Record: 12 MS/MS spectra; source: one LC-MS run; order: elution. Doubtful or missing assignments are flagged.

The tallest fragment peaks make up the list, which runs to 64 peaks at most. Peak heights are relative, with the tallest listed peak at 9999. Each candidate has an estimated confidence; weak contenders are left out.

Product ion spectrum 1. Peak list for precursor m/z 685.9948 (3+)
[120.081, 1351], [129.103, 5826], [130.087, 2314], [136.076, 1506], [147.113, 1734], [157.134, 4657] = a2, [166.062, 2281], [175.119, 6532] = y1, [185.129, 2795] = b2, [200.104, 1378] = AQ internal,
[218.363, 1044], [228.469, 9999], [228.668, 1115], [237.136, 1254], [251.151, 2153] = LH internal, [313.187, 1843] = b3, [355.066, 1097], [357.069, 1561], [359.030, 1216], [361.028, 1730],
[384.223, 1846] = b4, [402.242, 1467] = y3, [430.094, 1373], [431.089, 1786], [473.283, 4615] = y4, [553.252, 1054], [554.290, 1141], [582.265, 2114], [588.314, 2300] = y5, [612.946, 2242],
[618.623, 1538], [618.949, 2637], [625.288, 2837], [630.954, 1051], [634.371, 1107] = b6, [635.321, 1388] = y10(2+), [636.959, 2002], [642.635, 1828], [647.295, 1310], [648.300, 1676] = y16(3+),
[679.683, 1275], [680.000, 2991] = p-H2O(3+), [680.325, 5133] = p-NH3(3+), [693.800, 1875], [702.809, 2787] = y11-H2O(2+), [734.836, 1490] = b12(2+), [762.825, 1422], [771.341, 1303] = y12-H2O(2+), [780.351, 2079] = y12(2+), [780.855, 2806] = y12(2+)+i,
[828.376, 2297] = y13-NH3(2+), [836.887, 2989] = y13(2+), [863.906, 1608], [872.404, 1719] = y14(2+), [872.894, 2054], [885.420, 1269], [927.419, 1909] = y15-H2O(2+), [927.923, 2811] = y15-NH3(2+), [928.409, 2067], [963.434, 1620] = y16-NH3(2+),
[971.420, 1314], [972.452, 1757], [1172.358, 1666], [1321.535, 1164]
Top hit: LAQALHEMREQHDAQVR and an aluminium ion in place of three protons (+23.958 Da), position not fixed by the fragments
Assignment confidence: 90%

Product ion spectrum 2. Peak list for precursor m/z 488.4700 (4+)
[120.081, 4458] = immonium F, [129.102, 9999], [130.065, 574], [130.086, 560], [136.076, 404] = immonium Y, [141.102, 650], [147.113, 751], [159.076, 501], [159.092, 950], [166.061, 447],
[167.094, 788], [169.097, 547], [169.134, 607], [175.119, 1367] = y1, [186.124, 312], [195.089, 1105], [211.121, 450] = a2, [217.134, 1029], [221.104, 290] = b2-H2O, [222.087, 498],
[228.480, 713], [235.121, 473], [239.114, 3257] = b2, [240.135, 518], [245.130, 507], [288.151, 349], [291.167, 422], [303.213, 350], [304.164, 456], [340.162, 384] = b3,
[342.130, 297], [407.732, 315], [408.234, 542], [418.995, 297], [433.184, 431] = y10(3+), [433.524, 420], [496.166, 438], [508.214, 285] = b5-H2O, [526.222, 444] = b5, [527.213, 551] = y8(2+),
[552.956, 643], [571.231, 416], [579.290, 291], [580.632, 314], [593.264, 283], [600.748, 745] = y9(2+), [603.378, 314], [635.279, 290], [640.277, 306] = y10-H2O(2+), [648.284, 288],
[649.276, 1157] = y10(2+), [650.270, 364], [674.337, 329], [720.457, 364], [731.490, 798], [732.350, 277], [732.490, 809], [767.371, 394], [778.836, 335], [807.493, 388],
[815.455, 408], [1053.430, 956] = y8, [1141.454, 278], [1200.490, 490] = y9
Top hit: THTGEKPFKC[Dioxidation]PYCDHR
Assignment confidence: 20%
Alternative assignments: THTGEKPFKCPYC[Dioxidation]DHR (confidence 20%)

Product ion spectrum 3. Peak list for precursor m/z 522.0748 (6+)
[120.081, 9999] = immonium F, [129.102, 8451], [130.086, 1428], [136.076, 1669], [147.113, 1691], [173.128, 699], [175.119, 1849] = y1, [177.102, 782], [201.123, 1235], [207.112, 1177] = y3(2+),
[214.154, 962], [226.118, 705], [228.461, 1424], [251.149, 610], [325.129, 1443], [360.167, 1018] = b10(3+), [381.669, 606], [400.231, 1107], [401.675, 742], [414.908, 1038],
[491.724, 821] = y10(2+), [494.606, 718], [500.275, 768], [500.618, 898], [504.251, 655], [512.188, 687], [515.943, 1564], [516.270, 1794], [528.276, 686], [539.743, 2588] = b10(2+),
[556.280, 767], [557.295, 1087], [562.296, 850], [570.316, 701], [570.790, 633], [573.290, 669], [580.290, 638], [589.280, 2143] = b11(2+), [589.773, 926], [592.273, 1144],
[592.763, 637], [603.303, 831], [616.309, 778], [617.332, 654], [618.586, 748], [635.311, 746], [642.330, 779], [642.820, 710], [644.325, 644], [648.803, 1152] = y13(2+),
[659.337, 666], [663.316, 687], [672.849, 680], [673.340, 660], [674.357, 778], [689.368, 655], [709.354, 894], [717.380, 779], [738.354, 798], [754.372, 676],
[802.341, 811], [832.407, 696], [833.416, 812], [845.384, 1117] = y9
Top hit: HTM[Oxidation]HVGR[Methyl]GGDVFGDTSFLSNHGGSSGSTHR
Assignment confidence: 30%
Alternative assignments: HTM[Oxidation]HVGRGGD[Methyl]VFGDTSFLSNHGGSSGSTHR (confidence 5%)

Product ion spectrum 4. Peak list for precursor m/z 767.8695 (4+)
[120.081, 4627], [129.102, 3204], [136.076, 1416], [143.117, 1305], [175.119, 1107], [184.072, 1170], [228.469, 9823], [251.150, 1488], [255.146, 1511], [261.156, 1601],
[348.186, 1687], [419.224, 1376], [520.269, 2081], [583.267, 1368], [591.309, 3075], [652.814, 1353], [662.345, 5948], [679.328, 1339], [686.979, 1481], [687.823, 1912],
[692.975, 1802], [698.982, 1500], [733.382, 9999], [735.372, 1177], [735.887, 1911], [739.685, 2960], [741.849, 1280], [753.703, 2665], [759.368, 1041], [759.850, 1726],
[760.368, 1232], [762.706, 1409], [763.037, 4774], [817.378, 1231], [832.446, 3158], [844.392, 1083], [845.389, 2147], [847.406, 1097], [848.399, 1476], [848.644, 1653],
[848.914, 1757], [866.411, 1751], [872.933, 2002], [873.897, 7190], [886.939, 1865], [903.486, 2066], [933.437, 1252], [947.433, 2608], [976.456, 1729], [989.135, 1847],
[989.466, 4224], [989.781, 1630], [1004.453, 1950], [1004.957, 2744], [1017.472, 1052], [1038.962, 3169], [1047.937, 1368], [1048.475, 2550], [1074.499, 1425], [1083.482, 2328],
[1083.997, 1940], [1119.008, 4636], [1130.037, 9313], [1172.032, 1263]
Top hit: unknown

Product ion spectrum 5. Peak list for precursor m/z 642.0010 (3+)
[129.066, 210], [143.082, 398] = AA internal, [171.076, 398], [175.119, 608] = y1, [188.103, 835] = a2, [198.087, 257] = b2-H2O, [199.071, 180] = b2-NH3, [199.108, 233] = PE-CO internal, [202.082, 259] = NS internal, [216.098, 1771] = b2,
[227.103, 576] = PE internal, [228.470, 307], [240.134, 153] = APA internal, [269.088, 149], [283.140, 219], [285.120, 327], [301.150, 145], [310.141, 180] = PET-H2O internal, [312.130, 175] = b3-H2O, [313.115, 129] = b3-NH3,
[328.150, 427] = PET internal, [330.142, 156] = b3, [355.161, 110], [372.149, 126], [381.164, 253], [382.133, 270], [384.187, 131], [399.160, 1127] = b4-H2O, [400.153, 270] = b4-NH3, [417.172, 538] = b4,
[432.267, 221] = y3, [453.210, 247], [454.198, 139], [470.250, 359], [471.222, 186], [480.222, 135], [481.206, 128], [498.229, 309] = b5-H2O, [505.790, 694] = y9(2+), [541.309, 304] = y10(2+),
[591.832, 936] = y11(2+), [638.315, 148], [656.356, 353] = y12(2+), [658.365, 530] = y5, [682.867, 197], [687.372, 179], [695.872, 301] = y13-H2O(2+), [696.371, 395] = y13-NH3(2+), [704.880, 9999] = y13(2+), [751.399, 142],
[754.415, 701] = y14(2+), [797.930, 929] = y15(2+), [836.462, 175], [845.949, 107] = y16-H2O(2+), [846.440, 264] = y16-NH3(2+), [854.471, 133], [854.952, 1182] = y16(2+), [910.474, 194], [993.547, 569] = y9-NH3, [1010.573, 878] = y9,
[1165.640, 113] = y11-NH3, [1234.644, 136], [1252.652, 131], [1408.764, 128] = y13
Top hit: NTNSVPETAPAAIPET[Formyl]KR
Assignment confidence: 90%
PTMs: formylation on T16 | Molecular formula: C81H134N24O30 | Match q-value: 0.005

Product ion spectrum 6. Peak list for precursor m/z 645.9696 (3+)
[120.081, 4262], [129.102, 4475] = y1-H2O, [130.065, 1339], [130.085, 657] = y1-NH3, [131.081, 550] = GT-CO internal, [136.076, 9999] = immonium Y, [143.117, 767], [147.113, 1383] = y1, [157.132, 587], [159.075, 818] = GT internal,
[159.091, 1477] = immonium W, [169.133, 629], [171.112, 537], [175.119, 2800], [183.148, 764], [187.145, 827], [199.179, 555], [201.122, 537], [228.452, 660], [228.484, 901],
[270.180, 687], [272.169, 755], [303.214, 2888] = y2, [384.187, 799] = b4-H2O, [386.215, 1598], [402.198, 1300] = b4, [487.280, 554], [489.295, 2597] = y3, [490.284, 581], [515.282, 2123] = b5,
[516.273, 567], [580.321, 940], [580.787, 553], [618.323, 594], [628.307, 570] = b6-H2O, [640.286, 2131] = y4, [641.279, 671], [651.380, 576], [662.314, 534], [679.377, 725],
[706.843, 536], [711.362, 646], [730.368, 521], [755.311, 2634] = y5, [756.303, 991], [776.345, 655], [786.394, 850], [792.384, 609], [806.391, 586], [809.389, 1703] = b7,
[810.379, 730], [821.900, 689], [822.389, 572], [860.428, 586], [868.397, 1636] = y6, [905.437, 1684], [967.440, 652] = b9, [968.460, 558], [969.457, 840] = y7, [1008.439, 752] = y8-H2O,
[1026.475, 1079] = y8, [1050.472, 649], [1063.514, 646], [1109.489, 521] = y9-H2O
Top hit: KGTDIMYTGTLDC[Trioxidation]WRK
Assignment confidence: 90%
PTMs: trioxidation on C13 | Molecular formula: C82H130N22O28S2

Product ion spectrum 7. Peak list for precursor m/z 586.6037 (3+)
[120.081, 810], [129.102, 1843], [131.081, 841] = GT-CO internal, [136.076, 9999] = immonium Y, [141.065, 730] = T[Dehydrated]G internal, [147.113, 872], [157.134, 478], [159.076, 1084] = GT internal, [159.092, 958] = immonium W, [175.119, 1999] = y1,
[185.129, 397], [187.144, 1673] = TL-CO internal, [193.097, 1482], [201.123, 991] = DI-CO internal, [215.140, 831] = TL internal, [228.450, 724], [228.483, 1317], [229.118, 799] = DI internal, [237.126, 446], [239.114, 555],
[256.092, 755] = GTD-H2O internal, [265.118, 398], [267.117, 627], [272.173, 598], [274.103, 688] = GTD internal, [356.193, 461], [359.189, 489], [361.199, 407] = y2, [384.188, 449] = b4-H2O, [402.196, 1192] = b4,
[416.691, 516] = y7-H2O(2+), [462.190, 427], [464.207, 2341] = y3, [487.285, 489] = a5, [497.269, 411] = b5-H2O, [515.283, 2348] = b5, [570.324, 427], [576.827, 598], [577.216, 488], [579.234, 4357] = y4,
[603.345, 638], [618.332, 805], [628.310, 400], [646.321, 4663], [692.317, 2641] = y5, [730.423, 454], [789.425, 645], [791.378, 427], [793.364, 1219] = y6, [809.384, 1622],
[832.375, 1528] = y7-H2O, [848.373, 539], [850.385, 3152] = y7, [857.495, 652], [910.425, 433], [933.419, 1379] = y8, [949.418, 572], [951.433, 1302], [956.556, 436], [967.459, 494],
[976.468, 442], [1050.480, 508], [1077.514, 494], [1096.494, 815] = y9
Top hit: KGTDIM[Oxidation]YT[Dehydrated]GTLDCWR
Assignment confidence: 80%

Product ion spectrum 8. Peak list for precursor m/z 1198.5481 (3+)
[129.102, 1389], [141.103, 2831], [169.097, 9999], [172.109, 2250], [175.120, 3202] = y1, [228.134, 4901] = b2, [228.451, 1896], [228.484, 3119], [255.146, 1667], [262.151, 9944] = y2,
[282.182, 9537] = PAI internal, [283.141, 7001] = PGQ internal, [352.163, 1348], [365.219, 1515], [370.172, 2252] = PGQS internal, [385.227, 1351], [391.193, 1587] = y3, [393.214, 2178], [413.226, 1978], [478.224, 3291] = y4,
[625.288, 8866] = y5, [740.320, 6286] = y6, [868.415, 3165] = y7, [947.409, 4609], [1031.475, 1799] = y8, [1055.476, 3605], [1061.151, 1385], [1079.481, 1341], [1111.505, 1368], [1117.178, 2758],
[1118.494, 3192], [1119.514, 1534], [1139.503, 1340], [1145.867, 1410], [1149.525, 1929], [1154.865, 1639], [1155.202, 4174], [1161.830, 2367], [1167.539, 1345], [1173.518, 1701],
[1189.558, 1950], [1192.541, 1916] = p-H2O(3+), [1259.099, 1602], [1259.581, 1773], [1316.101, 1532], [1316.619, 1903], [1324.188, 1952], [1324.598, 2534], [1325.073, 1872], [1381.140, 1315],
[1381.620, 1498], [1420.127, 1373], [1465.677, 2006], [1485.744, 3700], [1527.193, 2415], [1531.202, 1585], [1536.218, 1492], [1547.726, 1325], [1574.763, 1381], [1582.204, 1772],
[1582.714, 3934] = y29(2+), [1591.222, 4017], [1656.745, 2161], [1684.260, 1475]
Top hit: LNVCVS[Dehydrated]KQPAIM[Oxidation]PGQSYGLEDGSCSYKDFSESR
Assignment confidence: 10%
Alternative assignments: LNVCVSKQPAIM[Oxidation]PGQS[Dehydrated]YGLEDGSCSYKDFSESR (confidence 5%); LNVCVSKQPAIM[Oxidation]PGQSYGLEDGS[Dehydrated]CSYKDFSESR (confidence 5%); LNVCVSKQPAIM[Oxidation]PGQSYGLED[Dehydrated]GSCSYKDFSESR (confidence 5%)

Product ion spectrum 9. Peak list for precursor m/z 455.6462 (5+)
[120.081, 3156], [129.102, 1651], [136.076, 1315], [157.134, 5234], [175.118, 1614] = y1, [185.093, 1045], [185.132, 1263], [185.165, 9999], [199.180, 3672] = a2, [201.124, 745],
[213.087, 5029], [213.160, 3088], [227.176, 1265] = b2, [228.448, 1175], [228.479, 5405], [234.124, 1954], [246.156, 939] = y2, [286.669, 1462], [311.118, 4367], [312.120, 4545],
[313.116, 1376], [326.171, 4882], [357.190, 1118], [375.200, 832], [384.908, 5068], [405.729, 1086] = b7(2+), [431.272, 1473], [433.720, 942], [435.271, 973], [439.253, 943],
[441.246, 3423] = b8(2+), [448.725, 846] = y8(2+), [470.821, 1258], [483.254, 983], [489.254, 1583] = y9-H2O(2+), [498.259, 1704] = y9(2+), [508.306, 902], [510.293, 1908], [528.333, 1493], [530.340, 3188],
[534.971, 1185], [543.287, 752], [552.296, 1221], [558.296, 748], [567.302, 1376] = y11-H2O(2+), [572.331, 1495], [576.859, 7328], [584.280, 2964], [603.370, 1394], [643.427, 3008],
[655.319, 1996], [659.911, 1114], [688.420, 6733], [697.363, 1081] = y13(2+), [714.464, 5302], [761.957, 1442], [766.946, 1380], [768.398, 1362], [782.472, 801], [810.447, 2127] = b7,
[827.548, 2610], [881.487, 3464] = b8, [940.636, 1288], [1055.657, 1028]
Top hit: LLSRPQDALEGVVLSPSLEAR and an aluminium ion in place of three protons (+23.958 Da), position not fixed by the fragments
Assignment confidence: 40%

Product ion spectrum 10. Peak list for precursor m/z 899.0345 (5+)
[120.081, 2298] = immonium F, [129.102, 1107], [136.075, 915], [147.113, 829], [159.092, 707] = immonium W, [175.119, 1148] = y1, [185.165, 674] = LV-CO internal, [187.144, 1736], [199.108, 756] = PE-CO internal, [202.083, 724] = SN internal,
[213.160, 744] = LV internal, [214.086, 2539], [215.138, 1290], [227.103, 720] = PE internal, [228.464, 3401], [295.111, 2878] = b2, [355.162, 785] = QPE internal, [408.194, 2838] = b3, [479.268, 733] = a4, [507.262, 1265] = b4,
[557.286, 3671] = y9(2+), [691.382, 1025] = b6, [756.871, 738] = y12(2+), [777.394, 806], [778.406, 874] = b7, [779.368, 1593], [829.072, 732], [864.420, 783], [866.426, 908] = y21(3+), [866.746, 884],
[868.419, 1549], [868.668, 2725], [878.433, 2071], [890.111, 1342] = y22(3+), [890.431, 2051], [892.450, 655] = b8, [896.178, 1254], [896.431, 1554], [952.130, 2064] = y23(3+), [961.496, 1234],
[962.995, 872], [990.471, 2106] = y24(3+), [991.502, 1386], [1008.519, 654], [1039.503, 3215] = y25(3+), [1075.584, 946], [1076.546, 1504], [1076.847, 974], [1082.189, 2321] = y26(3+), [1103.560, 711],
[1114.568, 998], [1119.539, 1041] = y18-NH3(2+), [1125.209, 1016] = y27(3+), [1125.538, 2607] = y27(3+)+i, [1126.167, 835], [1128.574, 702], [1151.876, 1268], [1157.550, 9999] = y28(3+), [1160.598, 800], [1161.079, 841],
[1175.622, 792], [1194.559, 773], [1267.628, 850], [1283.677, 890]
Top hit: FM[Oxidation]LVLASNQPEQFDWAINDRINEMVHFDLPGQEERER picked at isotope +1
Assignment confidence: 85%
PTMs: oxidation on M2 | Molecular formula: C197H297N55O62S2 | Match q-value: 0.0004

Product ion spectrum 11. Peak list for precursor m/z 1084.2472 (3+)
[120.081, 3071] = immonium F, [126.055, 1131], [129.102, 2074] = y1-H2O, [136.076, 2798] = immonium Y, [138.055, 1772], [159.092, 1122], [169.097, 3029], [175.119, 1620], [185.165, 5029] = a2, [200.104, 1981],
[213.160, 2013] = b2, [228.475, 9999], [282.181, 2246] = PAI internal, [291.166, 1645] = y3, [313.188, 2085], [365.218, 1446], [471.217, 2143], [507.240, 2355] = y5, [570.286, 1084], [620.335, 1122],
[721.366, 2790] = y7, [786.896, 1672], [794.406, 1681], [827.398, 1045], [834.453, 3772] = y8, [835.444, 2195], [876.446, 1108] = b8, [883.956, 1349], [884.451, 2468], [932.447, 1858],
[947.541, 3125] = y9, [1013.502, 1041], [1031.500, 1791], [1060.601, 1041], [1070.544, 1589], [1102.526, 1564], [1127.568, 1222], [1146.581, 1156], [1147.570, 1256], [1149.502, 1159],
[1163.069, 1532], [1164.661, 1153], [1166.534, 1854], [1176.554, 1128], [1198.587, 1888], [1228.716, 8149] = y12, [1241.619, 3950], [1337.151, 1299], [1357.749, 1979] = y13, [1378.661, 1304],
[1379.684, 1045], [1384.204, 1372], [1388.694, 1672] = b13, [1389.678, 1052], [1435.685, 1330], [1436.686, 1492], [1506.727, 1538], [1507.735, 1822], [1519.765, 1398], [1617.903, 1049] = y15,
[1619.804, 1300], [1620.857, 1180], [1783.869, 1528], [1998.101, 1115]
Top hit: LVTGIDNYGQGRNPFFLEPAIIITITDGSK picked at isotope +1
Assignment confidence: 55%
Alternative assignments: LVTGIDNYGQGRN[Deamidated]PFFLEPAIIITITDGSK (confidence 30%)

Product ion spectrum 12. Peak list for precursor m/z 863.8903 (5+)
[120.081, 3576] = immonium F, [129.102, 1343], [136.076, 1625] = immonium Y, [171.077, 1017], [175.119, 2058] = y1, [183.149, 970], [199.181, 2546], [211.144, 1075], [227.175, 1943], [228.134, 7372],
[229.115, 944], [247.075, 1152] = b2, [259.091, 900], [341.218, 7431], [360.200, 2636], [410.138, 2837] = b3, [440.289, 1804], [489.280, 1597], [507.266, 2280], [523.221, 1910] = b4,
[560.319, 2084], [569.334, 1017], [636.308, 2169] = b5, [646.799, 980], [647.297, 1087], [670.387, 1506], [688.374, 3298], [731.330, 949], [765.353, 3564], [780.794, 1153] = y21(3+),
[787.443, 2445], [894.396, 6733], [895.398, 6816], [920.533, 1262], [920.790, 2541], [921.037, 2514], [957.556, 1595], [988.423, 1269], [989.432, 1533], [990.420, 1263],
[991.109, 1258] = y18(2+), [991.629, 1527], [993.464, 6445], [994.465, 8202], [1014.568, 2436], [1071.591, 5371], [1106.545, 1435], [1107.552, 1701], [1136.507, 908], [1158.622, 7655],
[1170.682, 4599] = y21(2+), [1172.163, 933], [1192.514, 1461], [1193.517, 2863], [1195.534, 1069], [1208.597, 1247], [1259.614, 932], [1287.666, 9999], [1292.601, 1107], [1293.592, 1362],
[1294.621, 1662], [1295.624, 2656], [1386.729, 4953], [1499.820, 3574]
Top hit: DMYLIPLGATDKIPHPLVPFDGPGLELHRPNLLLGLIIR picked at isotope +1
Assignment confidence: 60%

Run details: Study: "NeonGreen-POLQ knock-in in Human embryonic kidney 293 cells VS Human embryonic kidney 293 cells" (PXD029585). Taxon: Homo sapiens. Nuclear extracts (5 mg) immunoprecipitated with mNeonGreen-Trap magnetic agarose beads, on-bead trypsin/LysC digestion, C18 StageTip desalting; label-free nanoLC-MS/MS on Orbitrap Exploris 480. The sample: strain: HEK-293T; material: nuclear extract; extract: mNeonGreen-Trap immunoprecipitation. Cleavage enzyme: trypsin. Measured on Orbitrap Exploris 480 (HCD).